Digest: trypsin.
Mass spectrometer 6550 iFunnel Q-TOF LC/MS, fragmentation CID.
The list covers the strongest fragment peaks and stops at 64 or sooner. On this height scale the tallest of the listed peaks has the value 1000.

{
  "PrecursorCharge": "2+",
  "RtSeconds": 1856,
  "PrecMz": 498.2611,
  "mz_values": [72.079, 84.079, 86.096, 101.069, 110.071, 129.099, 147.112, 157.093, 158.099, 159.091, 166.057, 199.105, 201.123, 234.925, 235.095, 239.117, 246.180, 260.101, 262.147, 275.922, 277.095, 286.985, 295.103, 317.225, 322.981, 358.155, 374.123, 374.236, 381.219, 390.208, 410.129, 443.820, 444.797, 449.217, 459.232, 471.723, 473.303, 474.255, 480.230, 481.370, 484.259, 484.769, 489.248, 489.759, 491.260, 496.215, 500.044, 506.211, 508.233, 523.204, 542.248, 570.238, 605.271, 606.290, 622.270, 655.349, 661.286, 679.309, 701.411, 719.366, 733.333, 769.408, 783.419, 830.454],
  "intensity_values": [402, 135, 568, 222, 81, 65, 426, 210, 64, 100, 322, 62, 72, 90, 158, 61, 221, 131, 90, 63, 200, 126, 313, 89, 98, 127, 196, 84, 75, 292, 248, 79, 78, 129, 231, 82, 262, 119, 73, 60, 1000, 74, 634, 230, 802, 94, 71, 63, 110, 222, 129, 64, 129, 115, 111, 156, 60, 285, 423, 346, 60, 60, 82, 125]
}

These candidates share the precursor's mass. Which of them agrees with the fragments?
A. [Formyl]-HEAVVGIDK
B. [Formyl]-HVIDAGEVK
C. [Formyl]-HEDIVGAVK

C, peptide [Formyl]-HEDIVGAVK.

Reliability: 85%
Marked peaks: 147.11 y1, 246.18 y2, 374.24 y4, 473.30 y5, 701.41 y7, 830.45 y8, 166.06 b1, 295.10 b2, 410.13 b3, 523.20 b4, 622.27 b5, 679.31 b6, 277.10 b2-H2O, 661.29 b6-H2O, 489.25 prec-H2O^2, 72.08 imm. V, 84.08 imm. K-NH3, 86.10 imm. L/I, 110.07 imm. H